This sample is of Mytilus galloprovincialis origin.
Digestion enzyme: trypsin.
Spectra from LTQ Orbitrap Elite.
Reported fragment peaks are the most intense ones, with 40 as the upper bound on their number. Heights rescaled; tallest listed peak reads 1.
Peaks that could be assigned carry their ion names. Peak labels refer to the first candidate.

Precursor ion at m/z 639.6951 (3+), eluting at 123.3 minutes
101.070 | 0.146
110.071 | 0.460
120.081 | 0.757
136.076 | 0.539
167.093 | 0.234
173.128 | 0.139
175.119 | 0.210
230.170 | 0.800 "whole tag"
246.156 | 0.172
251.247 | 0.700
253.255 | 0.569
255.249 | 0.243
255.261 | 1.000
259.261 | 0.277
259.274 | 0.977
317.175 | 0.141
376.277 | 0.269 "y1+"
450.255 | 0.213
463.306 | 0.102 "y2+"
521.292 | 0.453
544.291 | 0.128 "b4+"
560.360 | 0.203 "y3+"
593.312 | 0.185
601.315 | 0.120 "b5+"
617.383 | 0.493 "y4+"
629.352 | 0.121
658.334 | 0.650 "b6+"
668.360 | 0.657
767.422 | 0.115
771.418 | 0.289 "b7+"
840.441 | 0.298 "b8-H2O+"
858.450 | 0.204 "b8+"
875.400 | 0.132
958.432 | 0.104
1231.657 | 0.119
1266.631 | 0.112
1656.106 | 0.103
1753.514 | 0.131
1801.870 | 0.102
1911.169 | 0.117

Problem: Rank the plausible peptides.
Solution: (tmt)-DAGAGGLSLSIEGPSK(tmt)
Reliability: 99%
Other contenders: none in contention
Further peaks fit a co-eluting peptide: (tmt)-GYAFVQFAYEHEAR (3+, m/z 639.65): y1+ (175.119), y2+ (246.156), b2+ (450.255), b3+ (521.292), b4+ (668.360), b5+ (767.422), y7+ (875.400)